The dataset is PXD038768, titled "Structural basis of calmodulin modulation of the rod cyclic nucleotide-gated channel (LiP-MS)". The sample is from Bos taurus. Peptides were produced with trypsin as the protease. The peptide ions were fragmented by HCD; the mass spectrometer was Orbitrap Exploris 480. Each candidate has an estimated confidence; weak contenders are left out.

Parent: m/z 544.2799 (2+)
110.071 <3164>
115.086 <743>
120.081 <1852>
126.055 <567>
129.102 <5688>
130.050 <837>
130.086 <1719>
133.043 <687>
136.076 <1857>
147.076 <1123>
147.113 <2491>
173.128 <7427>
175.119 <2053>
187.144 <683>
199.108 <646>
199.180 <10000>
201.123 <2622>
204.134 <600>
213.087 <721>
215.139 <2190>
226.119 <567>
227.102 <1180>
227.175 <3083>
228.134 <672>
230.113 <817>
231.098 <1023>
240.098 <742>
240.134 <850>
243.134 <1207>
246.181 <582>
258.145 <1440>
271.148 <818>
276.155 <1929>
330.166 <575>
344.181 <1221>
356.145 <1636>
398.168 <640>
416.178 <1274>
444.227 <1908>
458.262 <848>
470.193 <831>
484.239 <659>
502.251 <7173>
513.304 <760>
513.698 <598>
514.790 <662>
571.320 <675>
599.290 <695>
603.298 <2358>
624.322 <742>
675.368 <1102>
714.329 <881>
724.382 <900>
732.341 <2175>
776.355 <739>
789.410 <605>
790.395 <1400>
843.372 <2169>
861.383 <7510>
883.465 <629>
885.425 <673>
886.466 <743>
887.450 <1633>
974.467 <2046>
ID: LLEETPEEK [0.99]
Elemental formula: C47H78N10O19
Error: +0.7 ppm
Bonds covered: 7 of 8
Taxon: Bos taurus
Measured neutral mass: 1086.545 Da
Cleavage: one end was not made by the enzyme
Peaks accounted for: y1 = 147.113; y2 = 276.155; y4 = 502.251; y5 = 603.298; y6 = 732.341; y7 = 861.383; y8 = 974.467; b2 = 227.175; y1-H2O = 129.102; y1-NH3 = 130.086; y2-H2O = 258.145; y4-H2O = 484.239; y6-H2O = 714.329; y7-H2O = 843.372; a2 = 199.180; int TP = 199.108; int ET-H2O = 213.087; int LE-CO = 215.139; int PE = 227.102; int ET = 231.098; int LE = 243.134; int PEE = 356.145